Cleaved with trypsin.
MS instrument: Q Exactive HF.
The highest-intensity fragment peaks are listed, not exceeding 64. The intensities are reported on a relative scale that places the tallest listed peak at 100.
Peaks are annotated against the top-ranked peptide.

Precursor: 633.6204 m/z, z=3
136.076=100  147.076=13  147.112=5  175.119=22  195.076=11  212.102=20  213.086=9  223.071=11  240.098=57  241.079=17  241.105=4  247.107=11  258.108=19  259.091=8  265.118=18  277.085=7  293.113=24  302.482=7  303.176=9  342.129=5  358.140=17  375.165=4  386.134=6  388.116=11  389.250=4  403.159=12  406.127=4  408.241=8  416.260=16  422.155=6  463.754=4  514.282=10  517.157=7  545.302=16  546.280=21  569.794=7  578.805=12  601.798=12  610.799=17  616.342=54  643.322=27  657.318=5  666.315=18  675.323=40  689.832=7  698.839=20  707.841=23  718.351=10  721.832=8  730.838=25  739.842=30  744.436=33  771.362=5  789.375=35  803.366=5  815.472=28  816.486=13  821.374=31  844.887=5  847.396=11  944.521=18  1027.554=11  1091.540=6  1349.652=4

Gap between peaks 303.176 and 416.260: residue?
The spacing of 113.084 matches leucine or isoleucine (L/I), whose residue mass is 113.084.

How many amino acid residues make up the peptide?
Residue count: 15.

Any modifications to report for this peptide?
Yes (oxidation on M7).

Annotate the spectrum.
[(175.119, "y1 +R"), (303.176, "y2 +Q"), (416.260, "y3 +L"), (545.302, "y4 +E"), (616.342, "y5 +A"), (744.436, "y6 +K"), (815.472, "y7 +A"), (408.241, "y7 2+"), (944.521, "y8 +E"), (1091.540, "y9 +M(+15.99)"), (546.280, "y9 2+"), (610.799, "y10 2+ +E"), (675.323, "y11 2+ +E"), (739.842, "y12 2+ +E"), (821.374, "y13 2+ +Y"), (258.108, "b2 +EQ"), (463.754, "y8-H2O 2+"), (1027.554, "y9-CH4SO"), (514.282, "y9-CH4SO 2+"), (578.805, "y10-CH4SO 2+"), (601.798, "y10-H2O 2+"), (643.322, "y11-CH4SO 2+"), (666.315, "y11-H2O 2+"), (707.841, "y12-CH4SO 2+"), (730.838, "y12-H2O 2+"), (789.375, "y13-CH4SO 2+"), (240.098, "b2-H2O"), (241.079, "b2-NH3"), (403.159, "b3-H2O"), (259.091, "int EE"), (265.118, "int YE-CO"), (277.085, "int EM(+15.99)"), (293.113, "int YE"), (388.116, "int EEM(+15.99)-H2O"), (406.127, "int EEM(+15.99)"), (422.155, "int YEE"), (136.076, "imm Y")]

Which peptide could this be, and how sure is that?
* EQYEEEM(+15.99)EAKAELQR	near certain, 99%